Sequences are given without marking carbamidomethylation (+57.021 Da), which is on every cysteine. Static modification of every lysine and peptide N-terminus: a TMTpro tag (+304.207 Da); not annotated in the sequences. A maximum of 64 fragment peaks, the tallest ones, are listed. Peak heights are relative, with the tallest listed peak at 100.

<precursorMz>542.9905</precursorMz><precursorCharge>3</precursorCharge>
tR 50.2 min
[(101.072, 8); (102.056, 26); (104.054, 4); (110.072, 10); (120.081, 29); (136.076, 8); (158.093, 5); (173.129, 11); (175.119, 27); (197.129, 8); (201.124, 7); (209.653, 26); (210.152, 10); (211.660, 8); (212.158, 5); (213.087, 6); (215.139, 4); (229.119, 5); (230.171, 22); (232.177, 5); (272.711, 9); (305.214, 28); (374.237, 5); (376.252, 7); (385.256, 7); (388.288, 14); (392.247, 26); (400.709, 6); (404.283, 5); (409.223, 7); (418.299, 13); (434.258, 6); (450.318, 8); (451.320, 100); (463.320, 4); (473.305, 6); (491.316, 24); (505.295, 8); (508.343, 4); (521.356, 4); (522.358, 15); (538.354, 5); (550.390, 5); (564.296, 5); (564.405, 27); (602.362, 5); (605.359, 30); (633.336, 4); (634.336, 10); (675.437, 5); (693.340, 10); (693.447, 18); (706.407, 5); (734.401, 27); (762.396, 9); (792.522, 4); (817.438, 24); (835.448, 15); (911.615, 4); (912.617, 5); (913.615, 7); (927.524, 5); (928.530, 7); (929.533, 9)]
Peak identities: 102.056 (imm E), 305.214 (intact tag), 392.247 (b1+), 451.320 (y1+), 463.320 (a2+), 473.305 (b2-H2O+), 491.316 (b2+), 564.405 (y2+), 605.359 (b3+), 675.437 (y3-H2O+), 693.447 (y3+), 706.407 (a4+), 734.401 (b4+), 792.522 (y4+), 817.438 (b5-H2O+), 835.448 (b5+)
Peptide call: SVNETVELK
Chance of being right: 99%
Chemical formula: C59[13C]14H125N13[15N]4O23 | Monoisotopic mass: 1625.9485 Da | Mass error: +0.7 ppm | Explained intensity: 47% | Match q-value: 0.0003 | Measured neutral mass: 1625.950 Da | Order not shown by the fragments: none

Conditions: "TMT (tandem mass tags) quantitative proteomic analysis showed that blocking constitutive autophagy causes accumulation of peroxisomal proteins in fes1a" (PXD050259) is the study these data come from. The specimen is from Arabidopsis thaliana. Experimental condition: material: seedlings; medium: MS solid medium. The peptides result from digestion with trypsin. Fragment spectra were generated by HCD and measured on Q Exactive HF.